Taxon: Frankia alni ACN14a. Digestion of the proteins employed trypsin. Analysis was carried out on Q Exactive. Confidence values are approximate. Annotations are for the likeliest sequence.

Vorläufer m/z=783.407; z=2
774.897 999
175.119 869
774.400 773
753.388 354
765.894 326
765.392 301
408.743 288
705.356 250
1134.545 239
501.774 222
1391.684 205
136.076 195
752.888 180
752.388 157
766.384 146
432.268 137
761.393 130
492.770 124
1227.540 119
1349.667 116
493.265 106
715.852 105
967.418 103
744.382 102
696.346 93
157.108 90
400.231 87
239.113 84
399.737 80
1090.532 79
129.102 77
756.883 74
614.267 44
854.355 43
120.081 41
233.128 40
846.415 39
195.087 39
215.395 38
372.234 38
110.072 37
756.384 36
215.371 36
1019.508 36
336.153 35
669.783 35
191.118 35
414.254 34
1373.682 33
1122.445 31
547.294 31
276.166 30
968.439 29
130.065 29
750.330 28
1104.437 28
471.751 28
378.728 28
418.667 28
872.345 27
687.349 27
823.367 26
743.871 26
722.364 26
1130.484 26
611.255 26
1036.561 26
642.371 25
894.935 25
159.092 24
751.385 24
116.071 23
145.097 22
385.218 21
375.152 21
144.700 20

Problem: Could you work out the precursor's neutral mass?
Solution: 1564.799 Da, which is the difference m/z − 1.00728 multiplied by 2.

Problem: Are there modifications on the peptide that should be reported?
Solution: No modification to report.

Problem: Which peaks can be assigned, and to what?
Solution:
175.119	y(1) +R
432.268	y(3) +TR
547.294	y(4) +D
408.743	y(6)^2 +LR
501.774	y(8)^2 +AD
336.153	b(3) +TAY
750.330	b(7)
1019.508	b(9) +LR
1134.545	b(10) +D
1391.684	b(12) +TR
696.346	b(12)^2
157.108	y(1)-H2O
414.254	y(3)-H2O
399.737	y(6)-H2O^2
400.231	y(6)-NH3^2
492.770	y(8)-H2O^2
493.265	y(8)-NH3^2
1373.682	b(12)-H2O
687.349	b(12)-H2O^2
145.097	a(2)
774.400	precursor-H2O^2
774.897	precursor-NH3^2
385.218	internal-DLR
136.076	Y immonium

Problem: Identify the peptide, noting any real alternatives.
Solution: TAYIDADLRDTRR
Match confidence: 0.90

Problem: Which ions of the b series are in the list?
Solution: b3, b7, b9, b10 and b12.

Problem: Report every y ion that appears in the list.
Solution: y1, y3, y4, y6 and y8.

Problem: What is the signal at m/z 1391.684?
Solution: m/z 1391.684 represents b(12), namely the first 12 residues (TAYIDADLRDTR), charge 1+.